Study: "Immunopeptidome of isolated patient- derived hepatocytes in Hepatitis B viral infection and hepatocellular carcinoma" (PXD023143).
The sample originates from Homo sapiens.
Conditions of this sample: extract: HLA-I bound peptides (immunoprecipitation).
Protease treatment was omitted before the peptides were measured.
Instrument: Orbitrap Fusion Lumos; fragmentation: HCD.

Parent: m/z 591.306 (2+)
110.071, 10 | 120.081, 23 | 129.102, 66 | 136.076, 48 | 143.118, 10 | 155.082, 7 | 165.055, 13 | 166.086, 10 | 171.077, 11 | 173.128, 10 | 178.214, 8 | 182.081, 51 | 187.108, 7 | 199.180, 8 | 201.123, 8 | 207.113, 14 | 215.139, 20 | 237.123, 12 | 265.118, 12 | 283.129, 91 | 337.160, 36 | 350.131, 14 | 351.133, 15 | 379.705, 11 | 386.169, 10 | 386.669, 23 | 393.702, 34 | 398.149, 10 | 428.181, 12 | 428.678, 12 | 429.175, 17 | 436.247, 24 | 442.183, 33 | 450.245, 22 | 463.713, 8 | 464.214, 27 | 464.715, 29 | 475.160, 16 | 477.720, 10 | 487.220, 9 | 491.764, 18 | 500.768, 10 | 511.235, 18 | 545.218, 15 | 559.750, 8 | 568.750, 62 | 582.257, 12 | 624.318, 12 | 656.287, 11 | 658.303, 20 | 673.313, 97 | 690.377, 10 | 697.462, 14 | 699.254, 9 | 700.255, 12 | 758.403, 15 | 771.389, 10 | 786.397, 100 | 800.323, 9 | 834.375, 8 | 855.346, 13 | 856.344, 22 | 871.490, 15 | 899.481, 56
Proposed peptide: KFMEHIITY
ID confidence: 0.99
Modified residues: none; Calculated monoisotopic mass: 1180.5951 Da; Intensity explained: 51%; Bond coverage: 4 of 8; Species: Homo sapiens
Marked peaks: 182.081 [y1], 283.129 [y2], 673.313 [b5], 337.160 [b5^2+], 786.397 [b6], 393.702 [b6^2+], 899.481 [b7], 450.245 [b7^2+], 500.768 [b8^2+], 265.118 [y2-18], 656.287 [b5-17], 491.764 [b8-18^2+], 758.403 [a6], 871.490 [a7], 215.139 [int IT], 398.149 [int MEH], 511.235 [int MEHI], 545.218 [int FMEH], 110.071 [H immonium], 120.081 [F immonium], 136.076 [Y immonium]